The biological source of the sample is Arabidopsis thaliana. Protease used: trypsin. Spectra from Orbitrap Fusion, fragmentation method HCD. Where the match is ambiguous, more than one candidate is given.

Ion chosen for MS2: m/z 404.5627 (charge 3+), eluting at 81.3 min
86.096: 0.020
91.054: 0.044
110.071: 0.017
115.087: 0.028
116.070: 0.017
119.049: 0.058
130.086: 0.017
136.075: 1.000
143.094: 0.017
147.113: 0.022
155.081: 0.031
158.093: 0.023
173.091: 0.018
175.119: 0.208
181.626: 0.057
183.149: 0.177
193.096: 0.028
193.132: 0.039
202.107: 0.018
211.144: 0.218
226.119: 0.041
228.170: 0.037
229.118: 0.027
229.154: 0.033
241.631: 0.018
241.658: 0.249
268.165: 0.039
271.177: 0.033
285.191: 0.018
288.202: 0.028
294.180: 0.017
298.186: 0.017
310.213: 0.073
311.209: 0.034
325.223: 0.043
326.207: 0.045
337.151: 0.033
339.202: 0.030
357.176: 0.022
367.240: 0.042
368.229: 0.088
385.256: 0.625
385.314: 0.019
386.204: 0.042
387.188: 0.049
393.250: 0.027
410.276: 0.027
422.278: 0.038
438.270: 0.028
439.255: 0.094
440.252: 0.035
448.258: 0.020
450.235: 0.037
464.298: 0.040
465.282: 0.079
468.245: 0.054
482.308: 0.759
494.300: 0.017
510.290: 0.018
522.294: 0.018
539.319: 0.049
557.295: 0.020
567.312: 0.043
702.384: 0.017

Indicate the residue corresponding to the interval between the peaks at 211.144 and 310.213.
The separation is 99.069, consistent with valine (V) at residue mass 99.068.

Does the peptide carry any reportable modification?
No, none to report.

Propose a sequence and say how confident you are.
PLVEAGYPPLR, firm

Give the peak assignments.
y(1)+ +R: 175.119
y(2)+ +L: 288.202
y(3)+ +P: 385.256
y(3)++: 193.132
y(4)+ +P: 482.308
y(4)++: 241.658
y(6)+ +GY: 702.384
b(2)+ +PL: 211.144
b(3)+ +V: 310.213
b(4)+ +E: 439.255
b(5)+ +A: 510.290
b(6)+ +G: 567.312
y(1)-NH3+: 158.093
y(2)-NH3+: 271.177
y(3)-NH3+: 368.229
y(4)-H2O+: 464.298
y(4)-NH3+: 465.282
a(2)+: 183.149
a(6)+: 539.319
internal VE: 229.118
internal VEAG: 357.176
L/I immonium: 86.096
Y immonium: 136.075

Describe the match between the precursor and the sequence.
The expected m/z is 404.5643, making the error -3.9 ppm.

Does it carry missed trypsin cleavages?
Zero missed sites.

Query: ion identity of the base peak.
The ion Y immonium accounts for m/z 136.075: the immonium ion of tyrosine.